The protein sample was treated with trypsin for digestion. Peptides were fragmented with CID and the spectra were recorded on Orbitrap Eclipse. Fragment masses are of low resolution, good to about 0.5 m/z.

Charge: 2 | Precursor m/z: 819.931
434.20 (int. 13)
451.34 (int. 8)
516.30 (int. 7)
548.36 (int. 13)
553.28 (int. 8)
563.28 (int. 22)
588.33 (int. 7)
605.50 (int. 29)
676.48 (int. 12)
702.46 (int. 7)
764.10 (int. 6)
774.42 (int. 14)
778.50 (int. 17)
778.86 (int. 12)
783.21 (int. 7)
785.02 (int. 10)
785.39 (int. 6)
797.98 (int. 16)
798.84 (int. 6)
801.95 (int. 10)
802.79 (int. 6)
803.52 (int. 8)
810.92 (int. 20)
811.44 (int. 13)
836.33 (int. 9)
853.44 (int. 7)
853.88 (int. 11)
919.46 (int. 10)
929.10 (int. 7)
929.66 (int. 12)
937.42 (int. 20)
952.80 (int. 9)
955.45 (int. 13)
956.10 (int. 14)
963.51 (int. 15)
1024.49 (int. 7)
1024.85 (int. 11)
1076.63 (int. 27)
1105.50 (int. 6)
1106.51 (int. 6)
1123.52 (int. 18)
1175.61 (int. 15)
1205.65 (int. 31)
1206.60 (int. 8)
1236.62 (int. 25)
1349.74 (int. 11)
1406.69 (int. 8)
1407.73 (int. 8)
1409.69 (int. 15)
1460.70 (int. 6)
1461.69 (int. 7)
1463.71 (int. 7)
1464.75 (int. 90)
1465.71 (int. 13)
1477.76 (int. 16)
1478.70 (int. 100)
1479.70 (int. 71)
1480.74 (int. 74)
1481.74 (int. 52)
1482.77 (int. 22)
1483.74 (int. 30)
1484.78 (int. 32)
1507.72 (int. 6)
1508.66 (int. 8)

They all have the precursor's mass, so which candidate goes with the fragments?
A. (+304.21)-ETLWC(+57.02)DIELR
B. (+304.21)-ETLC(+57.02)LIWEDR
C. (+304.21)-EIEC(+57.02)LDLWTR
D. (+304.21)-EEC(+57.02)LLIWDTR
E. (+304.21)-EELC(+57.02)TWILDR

The answer is E, (+304.21)-EELC(+57.02)TWILDR.

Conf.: 99%
Marked peaks:
- b9, 1464.75
- y9, 1205.65
- y8, 1076.63
- b7, 1236.62
- b2, 563.28
- parent-18^2, 810.92
- b5, 937.42
- b6, 1123.52
- y7, 963.51
- b1, 434.20
- b9 isotope, 1465.71
- b3, 676.48
- b8, 1349.74
- b5-18, 919.46
- b4, 836.33
- y9 isotope, 1206.60
- y6, 803.52
- y5, 702.46
- y4, 516.30
- y6-18, 785.39
- b6-18, 1105.50